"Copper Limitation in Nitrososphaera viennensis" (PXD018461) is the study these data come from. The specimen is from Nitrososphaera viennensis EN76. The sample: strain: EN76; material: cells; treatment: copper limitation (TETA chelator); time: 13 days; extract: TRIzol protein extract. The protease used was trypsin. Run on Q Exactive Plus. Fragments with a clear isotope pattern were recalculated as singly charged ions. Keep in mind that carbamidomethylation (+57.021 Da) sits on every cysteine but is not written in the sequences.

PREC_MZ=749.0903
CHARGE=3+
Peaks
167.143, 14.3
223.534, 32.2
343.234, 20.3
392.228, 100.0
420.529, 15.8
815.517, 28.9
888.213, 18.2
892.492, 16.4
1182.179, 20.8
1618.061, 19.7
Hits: {"LLRREDAPDNLHAVIFLPR": "weak"}
Fragment ions:
ion	m/z
b6 2+	392.228
y7	815.517